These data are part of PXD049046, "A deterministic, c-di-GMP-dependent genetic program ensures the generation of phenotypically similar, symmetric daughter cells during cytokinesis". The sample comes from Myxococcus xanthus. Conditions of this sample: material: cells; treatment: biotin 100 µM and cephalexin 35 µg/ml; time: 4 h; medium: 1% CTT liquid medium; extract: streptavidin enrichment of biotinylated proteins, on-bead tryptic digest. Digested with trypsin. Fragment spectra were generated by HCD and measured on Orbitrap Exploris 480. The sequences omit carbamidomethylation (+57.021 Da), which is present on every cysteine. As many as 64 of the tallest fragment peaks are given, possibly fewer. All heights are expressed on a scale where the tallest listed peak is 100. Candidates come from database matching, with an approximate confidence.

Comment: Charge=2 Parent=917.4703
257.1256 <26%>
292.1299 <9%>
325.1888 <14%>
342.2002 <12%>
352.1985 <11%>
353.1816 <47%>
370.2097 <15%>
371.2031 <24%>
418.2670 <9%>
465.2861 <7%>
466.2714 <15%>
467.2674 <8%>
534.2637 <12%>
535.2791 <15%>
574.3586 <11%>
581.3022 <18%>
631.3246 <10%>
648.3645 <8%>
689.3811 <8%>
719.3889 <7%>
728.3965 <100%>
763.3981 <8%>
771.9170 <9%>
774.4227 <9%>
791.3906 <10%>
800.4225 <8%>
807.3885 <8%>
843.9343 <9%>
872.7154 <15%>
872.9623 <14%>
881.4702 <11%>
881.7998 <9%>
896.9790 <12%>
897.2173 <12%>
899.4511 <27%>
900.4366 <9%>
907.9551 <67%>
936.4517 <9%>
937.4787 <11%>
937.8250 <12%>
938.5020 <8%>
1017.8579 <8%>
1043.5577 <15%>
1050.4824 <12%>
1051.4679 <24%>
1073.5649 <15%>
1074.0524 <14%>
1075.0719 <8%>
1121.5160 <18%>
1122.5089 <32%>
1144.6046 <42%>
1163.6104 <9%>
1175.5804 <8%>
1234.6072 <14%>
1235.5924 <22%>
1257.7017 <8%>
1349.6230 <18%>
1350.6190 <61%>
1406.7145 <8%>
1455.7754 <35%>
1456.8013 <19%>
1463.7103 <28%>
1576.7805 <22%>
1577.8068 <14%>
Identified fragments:
m/z 418.2670: y4
m/z 574.3586: y6 +GV
m/z 689.3811: y7 +D
m/z 1043.5577: y8 +K[+226.0776]
m/z 1144.6046: y9 +T
m/z 1257.7017: y10 +I
m/z 1455.7754: y12 +PT
m/z 728.3965: y12^2+
m/z 771.9170: y13^2+ +S
m/z 800.4225: y14^2+ +G
m/z 292.1299: b3 +SFG
m/z 791.3906: b8
m/z 719.3889: y12-H2O^2+
m/z 763.3981: y13-NH3^2+
Peptide: SFGSPTITK[+226.0776]DGVTVAK (prob. 90%)
Modified residues: biotinylation on K9
Elemental formula: C81H132N20O26S
Calculated mass: 1832.9342 Da
Error: -4.5 ppm
Matched intensity: 25%
Bonds covered: 9 of 15
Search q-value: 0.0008
Measured neutral mass: 1832.926 Da
Stretches of unproven order: S1-F2, P5-T6, G11-V12, T13-K16